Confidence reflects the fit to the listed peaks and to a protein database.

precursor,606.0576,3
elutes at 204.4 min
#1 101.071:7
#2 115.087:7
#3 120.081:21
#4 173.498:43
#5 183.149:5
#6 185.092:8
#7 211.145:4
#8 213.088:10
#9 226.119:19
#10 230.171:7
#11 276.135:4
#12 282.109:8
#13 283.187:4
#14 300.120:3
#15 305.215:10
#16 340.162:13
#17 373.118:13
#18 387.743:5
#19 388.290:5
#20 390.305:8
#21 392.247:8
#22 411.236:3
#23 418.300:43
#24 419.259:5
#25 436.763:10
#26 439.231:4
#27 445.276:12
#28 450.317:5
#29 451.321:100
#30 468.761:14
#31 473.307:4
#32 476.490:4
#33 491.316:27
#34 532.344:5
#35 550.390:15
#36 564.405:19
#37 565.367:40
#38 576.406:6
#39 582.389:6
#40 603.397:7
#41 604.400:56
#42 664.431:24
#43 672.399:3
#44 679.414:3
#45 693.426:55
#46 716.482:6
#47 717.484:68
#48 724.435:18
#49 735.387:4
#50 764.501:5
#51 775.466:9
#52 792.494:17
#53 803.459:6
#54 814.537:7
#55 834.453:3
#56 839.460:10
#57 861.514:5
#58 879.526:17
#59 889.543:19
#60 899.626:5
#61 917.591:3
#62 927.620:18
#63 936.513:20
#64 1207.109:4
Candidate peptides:
1. [TMTpro]-SVILPLPQNVK[TMTpro] 0.99
Formula: C72[13C]14H148N16[15N]4O21
Calculated monoisotopic mass: 1815.1479 Da
Cleavages seen: 10 of 10
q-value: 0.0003
From protein: Translation initiation factor eIF2 assembly protein (Cdc123, Q8CII2)
Stretches of unproven order: none
Marked peaks: 101.071 = imm. Q, 183.149 = internal-LP-28, 211.145 = internal-LP, 226.119 = internal-PQ, 305.215 = tag ion, 340.162 = internal-PQN, 392.247 = b1, 436.763 = y5-17(2+), 439.231 = internal-PQNV, 445.276 = y5(2+), 451.321 = y1, 473.307 = b2-18, 491.316 = b2, 550.390 = y2, 576.406 = a3, 604.400 = b3, 664.431 = y3, 717.484 = b4, 775.466 = y4-17, 792.494 = y4, 814.537 = b5, 889.543 = y5, 899.626 = a6, 927.620 = b6
Probably co-isolated: [TMTpro]-LFQVSPDC[Carbamidomethyl]LK[TMTpro], 3+, precursor 605.68. Ions: 564.405 = y2, 565.367 = b2, 693.426 = b3, 724.435 = y3, 839.460 = y4, 879.526 = b5, 936.513 = y5

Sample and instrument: The analysed material came from Mus musculus. Peptides were generated by digestion with trypsin. Mass spectrometer: Orbitrap Fusion. Fragmentation method: HCD.